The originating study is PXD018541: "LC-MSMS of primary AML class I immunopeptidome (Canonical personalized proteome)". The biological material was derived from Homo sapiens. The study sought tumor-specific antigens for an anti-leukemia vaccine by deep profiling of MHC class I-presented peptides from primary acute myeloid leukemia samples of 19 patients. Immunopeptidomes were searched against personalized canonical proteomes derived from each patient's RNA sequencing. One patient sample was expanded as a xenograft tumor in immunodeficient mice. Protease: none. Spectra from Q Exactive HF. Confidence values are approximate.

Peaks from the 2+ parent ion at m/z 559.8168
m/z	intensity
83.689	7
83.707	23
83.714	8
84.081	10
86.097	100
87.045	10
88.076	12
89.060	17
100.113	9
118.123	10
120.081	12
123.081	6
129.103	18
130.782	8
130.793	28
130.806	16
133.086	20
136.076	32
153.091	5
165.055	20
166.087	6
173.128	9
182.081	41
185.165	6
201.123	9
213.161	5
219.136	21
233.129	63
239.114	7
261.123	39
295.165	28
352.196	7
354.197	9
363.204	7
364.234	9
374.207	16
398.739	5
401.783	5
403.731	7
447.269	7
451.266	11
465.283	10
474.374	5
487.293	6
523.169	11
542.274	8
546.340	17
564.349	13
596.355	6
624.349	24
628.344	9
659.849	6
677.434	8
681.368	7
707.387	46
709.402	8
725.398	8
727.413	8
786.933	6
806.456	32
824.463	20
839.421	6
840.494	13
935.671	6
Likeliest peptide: PYIIHTVLY
Reliability: 99%
Calculated monoisotopic mass: 1117.6172 Da
Explained intensity: 59%
Cleavages seen: 7 of 8
Species: Homo sapiens
Observed mass: 1117.619 Da
Order not fixed by the main ion series: P1-Y2
Peak labels: [(182.081, "y1"), (295.165, "y2"), (261.123, "b2"), (374.207, "b3"), (487.293, "b4"), (624.349, "b5"), (725.398, "b6"), (363.204, "b6++"), (824.463, "b7"), (727.413, "y6-H2O"), (840.494, "y7-H2O"), (707.387, "b6-H2O"), (354.197, "b6-H2O++"), (806.456, "b7-H2O"), (403.731, "b7-H2O++"), (233.129, "a2"), (596.355, "a5"), (173.128, "int. TV-CO"), (185.165, "int. VL-CO"), (201.123, "int. TV"), (213.161, "int. VL"), (239.114, "int. HT"), (352.196, "int. IHT"), (364.234, "int. IIH"), (451.266, "int. IHTV"), (465.283, "int. IIHT"), (86.097, "Imm-L/I"), (136.076, "Imm-Y")]